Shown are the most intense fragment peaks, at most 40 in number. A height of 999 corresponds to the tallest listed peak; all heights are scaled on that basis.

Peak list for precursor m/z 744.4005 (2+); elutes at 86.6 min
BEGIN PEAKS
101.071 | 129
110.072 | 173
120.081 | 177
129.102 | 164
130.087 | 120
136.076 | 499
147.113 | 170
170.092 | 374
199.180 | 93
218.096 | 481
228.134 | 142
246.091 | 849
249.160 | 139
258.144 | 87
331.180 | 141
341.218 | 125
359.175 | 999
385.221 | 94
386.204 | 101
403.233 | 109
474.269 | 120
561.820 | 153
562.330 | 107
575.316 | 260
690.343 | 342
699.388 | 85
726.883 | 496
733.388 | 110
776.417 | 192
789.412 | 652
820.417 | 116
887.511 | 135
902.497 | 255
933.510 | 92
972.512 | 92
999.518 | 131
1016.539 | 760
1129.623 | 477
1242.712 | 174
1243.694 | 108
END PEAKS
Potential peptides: {"NMLINIVDTAQQK": "99%"}
Mods: none
Molecular formula: C63H110N18O21S
Matched intensity: 70%
Cleavages seen: 10 of 12
Protein: SH3 and multiple ankyrin repeat domains protein 2 (Shank2, Q80Z38)
Order taken from the database: N1-M2
Explained peaks:
147.113: y1
403.233: y3
474.269: y4
575.316: y5
690.343: y6
789.412: y7
902.497: y8
1016.539: y9
1129.623: y10
1242.712: y11
246.091: b2
359.175: b3
699.388: b6
129.102: y1-H2O
130.087: y1-NH3
258.144: y2-NH3
385.221: y3-H2O
386.204: y3-NH3
999.518: y9-NH3
218.096: a2
331.180: a3
228.134: internal-IN
341.218: internal-LIN
101.071: imm(Q)

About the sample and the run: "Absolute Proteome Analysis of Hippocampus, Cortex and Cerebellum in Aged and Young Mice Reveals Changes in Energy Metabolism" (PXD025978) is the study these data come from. Sample: Mus musculus. Sample conditions: strain: C57BL/10J; extract: SDS lysate, MED FASP LysC and trypsin digest. The protease used was trypsin. Mass spectrometer Q Exactive HF, fragmentation HCD.